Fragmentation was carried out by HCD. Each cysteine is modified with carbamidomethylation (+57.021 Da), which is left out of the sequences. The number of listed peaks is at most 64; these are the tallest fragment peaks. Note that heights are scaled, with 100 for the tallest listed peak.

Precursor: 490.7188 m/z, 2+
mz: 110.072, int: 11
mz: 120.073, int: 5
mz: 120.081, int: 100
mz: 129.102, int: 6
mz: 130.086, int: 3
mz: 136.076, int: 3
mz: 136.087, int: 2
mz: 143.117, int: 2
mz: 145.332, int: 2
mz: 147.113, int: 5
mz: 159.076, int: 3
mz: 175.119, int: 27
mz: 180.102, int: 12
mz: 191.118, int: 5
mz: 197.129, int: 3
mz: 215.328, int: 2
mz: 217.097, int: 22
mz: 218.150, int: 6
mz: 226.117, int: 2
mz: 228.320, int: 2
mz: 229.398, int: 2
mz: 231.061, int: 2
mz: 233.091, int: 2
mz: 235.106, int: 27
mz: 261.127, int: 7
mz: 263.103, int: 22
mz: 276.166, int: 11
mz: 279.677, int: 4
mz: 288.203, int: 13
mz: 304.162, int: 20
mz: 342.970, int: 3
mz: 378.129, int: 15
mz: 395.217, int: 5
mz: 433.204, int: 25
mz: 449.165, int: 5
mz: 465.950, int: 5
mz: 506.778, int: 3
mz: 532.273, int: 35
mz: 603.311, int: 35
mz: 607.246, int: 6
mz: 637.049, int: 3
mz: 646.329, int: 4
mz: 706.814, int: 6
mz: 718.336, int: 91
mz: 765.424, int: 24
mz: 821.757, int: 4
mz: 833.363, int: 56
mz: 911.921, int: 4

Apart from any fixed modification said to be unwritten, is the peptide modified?
No, none to report.

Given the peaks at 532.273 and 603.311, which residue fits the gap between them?
Gap 71.038: alanine (A), residue mass 71.037.

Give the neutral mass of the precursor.
With 1.00728 as the proton mass, (m/z − 1.00728) × 2 = 979.423 Da.

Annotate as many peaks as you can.
120.081,imm(F)
175.119,y1+
231.061,int. DD
235.106,a2+
263.103,b2+
304.162,y2+
378.129,b3+
433.204,y3+
449.165,b4+
532.273,y4+
603.311,y5+
718.336,y6+
833.363,y7+

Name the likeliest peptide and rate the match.
FDDAVEER (99%)

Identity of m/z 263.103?
m/z 263.103: b2+, the first 2 residues (FD), charge 1+.

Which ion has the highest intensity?
You are looking at imm(F) at m/z 120.081, which corresponds to the immonium ion of phenylalanine.